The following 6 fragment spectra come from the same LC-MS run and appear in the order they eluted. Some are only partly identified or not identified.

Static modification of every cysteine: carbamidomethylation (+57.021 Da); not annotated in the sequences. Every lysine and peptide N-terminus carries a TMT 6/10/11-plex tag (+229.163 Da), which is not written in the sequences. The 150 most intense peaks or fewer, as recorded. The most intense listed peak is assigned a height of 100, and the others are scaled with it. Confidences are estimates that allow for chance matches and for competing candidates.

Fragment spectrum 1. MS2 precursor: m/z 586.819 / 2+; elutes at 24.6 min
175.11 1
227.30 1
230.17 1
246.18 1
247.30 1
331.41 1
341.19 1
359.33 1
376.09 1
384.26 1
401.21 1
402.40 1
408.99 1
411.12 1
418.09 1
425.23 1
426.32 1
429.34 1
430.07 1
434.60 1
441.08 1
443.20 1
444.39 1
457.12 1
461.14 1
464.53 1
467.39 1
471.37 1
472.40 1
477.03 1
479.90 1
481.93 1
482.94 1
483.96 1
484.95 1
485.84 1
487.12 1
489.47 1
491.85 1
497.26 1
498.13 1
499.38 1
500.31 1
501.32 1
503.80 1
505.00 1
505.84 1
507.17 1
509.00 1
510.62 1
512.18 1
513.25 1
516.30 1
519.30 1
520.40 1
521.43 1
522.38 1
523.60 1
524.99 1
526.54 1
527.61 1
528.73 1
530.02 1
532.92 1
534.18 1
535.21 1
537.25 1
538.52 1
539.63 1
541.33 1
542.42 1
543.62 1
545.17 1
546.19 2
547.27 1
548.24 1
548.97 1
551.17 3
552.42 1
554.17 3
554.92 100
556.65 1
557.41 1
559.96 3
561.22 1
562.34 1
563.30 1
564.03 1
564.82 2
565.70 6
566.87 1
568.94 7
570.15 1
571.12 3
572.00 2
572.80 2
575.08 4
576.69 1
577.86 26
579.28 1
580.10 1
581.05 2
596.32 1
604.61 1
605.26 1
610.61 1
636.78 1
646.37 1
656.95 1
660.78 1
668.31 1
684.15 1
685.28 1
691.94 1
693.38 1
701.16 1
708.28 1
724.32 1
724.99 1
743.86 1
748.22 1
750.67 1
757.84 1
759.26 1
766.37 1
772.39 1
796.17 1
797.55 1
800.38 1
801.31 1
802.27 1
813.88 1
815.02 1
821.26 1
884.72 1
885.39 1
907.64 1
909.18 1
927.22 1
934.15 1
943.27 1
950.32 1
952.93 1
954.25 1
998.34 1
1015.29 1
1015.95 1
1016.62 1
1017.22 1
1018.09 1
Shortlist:
1) EIM(ox)EHIR (prob. 90%)
Theoretical neutral mass: 1171.6222 Da; Taxon: Homo sapiens; Observed mass: 1171.623 Da
Ion assignments:
y4	554.17
precursor-H2O²⁺	577.86

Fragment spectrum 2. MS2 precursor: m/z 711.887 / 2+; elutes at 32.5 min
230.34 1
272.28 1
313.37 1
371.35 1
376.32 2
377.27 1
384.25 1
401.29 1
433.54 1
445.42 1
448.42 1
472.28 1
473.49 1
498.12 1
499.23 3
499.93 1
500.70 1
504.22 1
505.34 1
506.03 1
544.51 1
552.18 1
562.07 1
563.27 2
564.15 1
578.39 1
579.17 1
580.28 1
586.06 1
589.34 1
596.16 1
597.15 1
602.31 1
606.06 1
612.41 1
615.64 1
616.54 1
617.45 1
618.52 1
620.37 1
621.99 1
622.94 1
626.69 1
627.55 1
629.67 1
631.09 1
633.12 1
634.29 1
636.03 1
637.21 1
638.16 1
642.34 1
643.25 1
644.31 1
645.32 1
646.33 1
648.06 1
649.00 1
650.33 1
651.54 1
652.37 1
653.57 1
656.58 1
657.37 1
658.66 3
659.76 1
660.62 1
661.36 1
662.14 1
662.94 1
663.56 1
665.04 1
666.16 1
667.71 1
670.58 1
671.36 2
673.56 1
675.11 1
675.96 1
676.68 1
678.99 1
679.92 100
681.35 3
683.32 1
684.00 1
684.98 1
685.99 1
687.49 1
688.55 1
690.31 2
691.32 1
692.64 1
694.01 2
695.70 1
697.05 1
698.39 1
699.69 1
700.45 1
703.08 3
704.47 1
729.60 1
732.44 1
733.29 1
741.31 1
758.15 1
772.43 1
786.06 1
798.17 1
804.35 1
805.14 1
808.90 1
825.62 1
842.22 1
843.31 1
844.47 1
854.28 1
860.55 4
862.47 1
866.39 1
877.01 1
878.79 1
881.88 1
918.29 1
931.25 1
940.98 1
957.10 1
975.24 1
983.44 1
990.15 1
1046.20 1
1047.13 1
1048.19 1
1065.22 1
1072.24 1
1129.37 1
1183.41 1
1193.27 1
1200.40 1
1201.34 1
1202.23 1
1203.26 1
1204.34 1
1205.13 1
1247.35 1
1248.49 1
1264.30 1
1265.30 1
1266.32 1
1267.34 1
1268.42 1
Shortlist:
1) M(ox)ADQNLEK (prob. 90%)
Theoretical neutral mass: 1421.7590 Da; Taxon: Homo sapiens; Observed mass: 1421.759 Da
Ion assignments:
y5	860.55
b3	563.27
precursor-H2O²⁺	703.08
b3 iso1	564.15

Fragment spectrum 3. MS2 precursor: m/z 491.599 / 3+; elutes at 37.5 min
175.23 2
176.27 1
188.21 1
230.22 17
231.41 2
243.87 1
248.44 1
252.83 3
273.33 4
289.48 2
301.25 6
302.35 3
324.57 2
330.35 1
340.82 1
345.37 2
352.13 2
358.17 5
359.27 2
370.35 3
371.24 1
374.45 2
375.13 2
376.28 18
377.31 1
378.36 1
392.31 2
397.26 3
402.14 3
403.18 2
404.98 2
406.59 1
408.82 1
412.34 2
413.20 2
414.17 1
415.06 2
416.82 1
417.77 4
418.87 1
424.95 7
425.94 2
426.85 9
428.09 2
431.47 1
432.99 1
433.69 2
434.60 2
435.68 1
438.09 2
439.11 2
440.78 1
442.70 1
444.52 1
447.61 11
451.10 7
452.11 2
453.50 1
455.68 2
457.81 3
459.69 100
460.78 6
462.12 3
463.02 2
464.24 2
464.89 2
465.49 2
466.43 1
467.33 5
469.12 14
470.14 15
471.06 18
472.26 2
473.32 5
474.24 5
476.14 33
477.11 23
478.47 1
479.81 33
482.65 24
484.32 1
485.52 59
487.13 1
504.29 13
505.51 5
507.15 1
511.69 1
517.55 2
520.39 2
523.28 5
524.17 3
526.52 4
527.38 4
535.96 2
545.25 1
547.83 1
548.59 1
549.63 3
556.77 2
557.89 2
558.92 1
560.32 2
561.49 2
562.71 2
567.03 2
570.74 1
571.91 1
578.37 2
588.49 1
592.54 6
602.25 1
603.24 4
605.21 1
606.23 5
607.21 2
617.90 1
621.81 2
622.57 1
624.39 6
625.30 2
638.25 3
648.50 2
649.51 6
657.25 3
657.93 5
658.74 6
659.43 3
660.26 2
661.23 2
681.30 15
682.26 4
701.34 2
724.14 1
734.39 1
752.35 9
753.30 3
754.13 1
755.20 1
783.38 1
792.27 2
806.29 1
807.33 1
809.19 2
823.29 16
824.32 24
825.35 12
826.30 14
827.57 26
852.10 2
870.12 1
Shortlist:
1) M(ox)SSMTSVQK (prob. 50%)
2) MSSM(ox)TSVQK (prob. 35%)
The peaks do not settle the modification site.
Taxon: Homo sapiens; Observed mass: 1471.775 Da
Ion assignments for the leading candidate:
y1	376.28
y2	504.29
b2	464.24
b7²⁺	485.52
b6-H2O²⁺	426.85
b7-H2O²⁺	476.14
a3	523.28
y1 iso1	377.31

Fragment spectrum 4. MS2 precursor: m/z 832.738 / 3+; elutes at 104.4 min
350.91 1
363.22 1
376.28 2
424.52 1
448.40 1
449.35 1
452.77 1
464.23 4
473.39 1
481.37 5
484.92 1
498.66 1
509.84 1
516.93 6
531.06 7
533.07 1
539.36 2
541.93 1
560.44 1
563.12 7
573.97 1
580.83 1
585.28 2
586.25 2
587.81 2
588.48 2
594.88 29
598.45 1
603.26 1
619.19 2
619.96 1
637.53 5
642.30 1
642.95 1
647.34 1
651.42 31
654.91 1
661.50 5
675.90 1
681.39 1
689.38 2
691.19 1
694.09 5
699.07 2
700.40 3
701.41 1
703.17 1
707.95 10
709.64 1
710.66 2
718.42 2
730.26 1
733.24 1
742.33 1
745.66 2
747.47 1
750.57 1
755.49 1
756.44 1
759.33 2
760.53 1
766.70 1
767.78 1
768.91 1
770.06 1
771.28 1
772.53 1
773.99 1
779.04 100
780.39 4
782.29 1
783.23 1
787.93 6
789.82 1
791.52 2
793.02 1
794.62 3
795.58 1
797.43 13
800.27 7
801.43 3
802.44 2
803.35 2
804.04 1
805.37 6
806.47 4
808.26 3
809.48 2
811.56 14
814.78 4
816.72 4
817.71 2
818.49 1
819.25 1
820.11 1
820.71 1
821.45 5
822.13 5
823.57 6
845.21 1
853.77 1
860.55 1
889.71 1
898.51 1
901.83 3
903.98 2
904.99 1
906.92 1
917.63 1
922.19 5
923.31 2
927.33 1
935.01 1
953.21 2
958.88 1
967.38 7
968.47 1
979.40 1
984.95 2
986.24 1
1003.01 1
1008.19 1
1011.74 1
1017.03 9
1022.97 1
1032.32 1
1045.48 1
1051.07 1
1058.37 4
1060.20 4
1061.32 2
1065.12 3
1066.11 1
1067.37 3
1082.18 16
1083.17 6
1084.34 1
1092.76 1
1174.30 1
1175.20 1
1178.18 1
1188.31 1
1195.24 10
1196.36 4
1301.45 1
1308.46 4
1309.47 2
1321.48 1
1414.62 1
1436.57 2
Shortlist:
1) AFHDM(ox)GGVQLICNNMVTSTR (prob. 99%)
Theoretical neutral mass: 2495.1922 Da; Taxon: Homo sapiens; Observed mass: 2495.192 Da
Ion assignments:
y5	563.12
y6	694.09
y7	808.26
y8	922.19
y9	1082.18
y10	1195.24
y11	1308.46
y12	1436.57
b8	1060.20
b9²⁺	594.88
b10²⁺	651.42
b11²⁺	707.95
b14²⁺	901.83
b15²⁺	967.38
b16²⁺	1017.03
b17²⁺	1067.37
b12-H2O²⁺ or b12-NH3²⁺	779.04
y8 iso1	923.31
b8 iso1	1061.32
y9 iso1	1083.17
y10 iso1	1196.36
y11 iso1	1309.47

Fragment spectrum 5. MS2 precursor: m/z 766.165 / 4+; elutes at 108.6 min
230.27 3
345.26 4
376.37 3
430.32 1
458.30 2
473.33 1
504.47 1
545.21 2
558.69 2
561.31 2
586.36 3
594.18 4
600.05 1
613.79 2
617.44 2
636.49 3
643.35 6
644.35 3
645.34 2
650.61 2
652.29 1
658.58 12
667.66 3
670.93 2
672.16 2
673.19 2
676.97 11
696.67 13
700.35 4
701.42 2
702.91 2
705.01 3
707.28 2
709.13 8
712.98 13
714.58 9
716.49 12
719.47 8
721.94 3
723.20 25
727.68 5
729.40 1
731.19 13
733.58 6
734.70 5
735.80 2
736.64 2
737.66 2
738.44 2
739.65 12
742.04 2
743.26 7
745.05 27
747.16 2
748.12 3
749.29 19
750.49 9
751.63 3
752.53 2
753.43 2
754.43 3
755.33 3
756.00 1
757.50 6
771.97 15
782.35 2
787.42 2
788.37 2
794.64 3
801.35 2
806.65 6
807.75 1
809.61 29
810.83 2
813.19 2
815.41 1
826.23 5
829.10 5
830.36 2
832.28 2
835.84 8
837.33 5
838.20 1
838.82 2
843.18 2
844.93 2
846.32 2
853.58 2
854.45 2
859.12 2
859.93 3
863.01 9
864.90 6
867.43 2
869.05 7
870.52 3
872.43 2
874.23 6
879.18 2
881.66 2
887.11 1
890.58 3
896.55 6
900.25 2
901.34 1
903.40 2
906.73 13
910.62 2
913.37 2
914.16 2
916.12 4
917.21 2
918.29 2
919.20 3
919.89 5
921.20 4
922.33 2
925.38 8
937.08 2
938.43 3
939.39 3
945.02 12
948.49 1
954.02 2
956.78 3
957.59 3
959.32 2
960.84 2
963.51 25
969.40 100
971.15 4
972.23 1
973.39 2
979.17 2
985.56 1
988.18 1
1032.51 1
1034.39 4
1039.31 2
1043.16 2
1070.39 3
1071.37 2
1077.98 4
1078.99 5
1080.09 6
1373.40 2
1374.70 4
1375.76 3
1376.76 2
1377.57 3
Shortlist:
1) DLQGGEKEEPEKLGDICTSLR (prob. 99%)
Theoretical neutral mass: 3060.6370 Da; Taxon: Homo sapiens; Observed mass: 3060.631 Da
Ion assignments:
y6	749.29
y9	1034.39
y10²⁺	696.67
y15³⁺	745.05
y20³⁺	906.73
b1	345.26
b3	586.36
b4	643.35
b5	700.35
b8²⁺	658.58
b9²⁺	723.20
b12³⁺	676.97
b13³⁺	714.58
b20³⁺	963.51
y12²⁺ or b16³⁺	809.61
b17³⁺ or y19-H2O³⁺	863.01
b4 iso1	644.35
b5 iso1	701.42
y6 iso1	750.49

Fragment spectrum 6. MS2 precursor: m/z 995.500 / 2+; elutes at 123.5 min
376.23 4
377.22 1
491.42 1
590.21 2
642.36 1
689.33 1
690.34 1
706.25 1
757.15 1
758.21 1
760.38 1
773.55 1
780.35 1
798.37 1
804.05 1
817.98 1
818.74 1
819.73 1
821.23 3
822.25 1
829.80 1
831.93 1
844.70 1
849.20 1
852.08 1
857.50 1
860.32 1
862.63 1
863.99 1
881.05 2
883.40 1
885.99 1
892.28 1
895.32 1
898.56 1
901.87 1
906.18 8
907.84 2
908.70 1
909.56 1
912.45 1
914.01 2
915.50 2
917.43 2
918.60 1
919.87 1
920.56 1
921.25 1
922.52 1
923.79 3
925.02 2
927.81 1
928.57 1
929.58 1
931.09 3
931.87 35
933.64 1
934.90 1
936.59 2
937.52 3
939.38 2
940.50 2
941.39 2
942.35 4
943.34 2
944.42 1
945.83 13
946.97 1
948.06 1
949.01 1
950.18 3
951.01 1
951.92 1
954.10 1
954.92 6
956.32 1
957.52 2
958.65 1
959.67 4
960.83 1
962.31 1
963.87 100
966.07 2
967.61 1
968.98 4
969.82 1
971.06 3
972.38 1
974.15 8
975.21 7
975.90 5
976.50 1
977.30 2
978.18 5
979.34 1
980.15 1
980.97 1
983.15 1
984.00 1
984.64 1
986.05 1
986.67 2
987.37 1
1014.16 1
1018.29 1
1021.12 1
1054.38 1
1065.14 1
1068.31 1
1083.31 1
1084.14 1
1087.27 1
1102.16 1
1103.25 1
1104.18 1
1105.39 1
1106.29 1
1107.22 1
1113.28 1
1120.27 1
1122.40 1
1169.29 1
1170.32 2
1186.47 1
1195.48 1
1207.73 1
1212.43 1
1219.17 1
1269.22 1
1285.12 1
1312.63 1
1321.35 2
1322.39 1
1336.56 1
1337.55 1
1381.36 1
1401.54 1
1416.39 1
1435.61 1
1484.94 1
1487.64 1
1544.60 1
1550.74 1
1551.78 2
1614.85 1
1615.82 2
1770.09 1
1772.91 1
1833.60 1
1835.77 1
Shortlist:
1) M(ox)EAEDYVM(ox)AVVDK (prob. 90%)
Theoretical neutral mass: 1988.9841 Da; Taxon: Homo sapiens; Observed mass: 1988.985 Da
Ion assignments:
y1	376.23
b5	821.23
precursor-H2O²⁺	986.67
b5 iso1	822.25

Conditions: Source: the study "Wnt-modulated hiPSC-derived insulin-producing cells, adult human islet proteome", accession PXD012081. Sample: Homo sapiens. Cleaved with trypsin. Fragment spectra were generated by CID and measured on Orbitrap Fusion. Low-resolution MS/MS; allow 0.5 m/z on fragment masses.